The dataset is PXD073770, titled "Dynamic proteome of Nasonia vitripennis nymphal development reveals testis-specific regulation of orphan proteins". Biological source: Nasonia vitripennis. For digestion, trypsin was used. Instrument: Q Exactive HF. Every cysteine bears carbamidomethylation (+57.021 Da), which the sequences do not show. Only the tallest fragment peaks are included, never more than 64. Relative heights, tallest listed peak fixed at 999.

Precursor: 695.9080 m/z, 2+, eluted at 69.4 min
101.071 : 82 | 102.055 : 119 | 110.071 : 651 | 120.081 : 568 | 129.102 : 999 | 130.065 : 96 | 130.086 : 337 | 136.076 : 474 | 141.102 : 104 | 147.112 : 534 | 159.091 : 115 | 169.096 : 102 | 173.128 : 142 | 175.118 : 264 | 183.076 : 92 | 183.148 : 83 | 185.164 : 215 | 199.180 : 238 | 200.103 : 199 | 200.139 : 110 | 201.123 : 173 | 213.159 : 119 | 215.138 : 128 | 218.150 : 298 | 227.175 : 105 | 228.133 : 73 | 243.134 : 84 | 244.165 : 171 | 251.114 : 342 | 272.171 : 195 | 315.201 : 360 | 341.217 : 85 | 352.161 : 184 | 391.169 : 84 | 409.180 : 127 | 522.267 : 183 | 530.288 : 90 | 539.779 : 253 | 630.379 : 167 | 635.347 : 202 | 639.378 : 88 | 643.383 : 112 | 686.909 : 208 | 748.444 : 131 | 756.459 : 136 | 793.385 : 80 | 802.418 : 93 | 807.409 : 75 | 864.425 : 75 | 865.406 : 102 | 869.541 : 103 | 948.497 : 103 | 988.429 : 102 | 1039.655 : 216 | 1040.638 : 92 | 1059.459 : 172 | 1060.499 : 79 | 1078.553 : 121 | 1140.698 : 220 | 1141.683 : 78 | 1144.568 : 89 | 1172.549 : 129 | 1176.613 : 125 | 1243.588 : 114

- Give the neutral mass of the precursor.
  Multiplying (m/z − 1.00728) by 2 gives a neutral mass of 1389.801 Da.

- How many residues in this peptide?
  13 amino acid residues.

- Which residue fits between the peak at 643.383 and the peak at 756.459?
  The interval measures 113.076 and matches leucine or isoleucine (L/I), residue mass 113.084.

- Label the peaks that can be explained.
  110.07 -> immonium H; 129.10 -> y1-18; 130.09 -> y1-17; 141.10 -> int(PA-28); 147.11 -> y1; 169.10 -> int(PA); 199.18 -> int(LL-28); 200.14 -> y2-18; 201.12 -> y2-17; 215.14 -> int(LT); 218.15 -> y2; 227.18 -> int(LL); 251.11 -> b2; 315.20 -> y3; 352.16 -> b3; 391.17 -> b4-18; 409.18 -> b4; 522.27 -> b5; 530.29 -> y5; 630.38 -> y12-18^2+; 635.35 -> b6; 639.38 -> y12^2+; 643.38 -> y6; 686.91 -> p-18^2+; 748.44 -> b7; 756.46 -> y7; 869.54 -> y8; 1039.66 -> y10; 1140.70 -> y11

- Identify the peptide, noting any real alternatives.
  * [+42.0106]-AHTGLLILTNPAK [99%]

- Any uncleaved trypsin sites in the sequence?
  No missed sites.

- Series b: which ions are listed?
  b2, b3, b4, b5, b6 and b7.

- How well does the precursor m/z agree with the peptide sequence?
  m/z (calc) = 695.9063; error = +2.5 ppm.